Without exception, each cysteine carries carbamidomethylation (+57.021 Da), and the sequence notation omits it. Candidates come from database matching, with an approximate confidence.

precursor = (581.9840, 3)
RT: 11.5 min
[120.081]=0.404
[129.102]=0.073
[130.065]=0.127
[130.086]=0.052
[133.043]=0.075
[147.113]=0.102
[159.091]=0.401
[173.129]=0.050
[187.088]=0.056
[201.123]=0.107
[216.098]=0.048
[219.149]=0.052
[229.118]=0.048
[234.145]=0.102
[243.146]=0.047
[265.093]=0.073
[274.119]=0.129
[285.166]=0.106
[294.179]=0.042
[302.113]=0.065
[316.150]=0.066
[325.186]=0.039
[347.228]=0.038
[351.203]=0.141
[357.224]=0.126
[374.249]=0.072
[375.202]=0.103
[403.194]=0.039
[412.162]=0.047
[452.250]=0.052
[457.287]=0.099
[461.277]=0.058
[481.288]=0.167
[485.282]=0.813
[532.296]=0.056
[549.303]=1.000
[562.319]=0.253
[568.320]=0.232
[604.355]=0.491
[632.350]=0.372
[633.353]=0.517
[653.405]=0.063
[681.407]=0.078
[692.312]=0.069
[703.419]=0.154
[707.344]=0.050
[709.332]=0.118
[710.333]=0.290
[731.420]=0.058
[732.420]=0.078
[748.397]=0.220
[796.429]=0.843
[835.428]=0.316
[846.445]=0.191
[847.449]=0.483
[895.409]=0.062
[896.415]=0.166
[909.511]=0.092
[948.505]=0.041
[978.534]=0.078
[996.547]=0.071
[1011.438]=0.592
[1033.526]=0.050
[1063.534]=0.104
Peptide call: RQPVSLDLSWTNISK, almost certain
Modifications: none; Theoretical neutral mass: 1742.9315 Da; Share of listed intensity explained: 32%; Backbone bonds with an ion: 12 of 14; Residues the ladder does not order: R1-Q2, P3-V4
Peak assignments: 147.113 (y1), 234.145 (y2), 347.228 (y3), 461.277 (y4), 562.319 (y5), 748.397 (y6), 835.428 (y7), 948.505 (y8), 1063.534 (y9), 285.166 (b2), 481.288 (b4), 568.320 (b5), 681.407 (b6), 796.429 (b7), 909.511 (b8), 996.547 (b9), 129.102 (y1-H2O), 130.086 (y1-NH3), 978.534 (b9-H2O), 653.405 (a6), 316.150 (internal-SLD), 325.186 (internal-QPV), 159.091 (immonium W)

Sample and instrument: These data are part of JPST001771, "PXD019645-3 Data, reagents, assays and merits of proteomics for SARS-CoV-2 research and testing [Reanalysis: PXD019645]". Experimental condition: material: cells. The proteins had been digested by trypsin. Instrument: Orbitrap Fusion Lumos.